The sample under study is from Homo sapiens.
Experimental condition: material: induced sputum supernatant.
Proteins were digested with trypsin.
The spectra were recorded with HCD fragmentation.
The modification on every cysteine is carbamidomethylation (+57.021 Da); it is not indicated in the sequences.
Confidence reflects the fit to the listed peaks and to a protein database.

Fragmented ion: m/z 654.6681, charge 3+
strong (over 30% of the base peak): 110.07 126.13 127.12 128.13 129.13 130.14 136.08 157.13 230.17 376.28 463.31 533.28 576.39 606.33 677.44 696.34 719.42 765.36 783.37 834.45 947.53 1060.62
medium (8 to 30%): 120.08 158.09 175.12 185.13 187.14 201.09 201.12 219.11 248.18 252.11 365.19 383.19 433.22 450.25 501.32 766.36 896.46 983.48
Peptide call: [Carbamyl]-IAEYMNHLIDIGVAGFR (0.90)
Mods: carbamylation on the N-terminus | Elemental formula: C88H136N24O25S | Mass error: -0.2 ppm | Cleavages seen: 7 of 16 | Neutral mass: 1960.982 Da | Order not fixed by the main ion series: I1-H7, G12-V13, A14-F16
Explained peaks:
m/z 110.07: H immonium
m/z 120.08: F immonium
m/z 136.08: Y immonium
m/z 158.09: y1-17
m/z 175.12: y1
m/z 365.19: NHL internal
m/z 433.22: y4-17
m/z 450.25: y4
m/z 606.33: y6
m/z 719.42: y7
m/z 834.45: y8
m/z 947.53: y9
m/z 1060.62: y10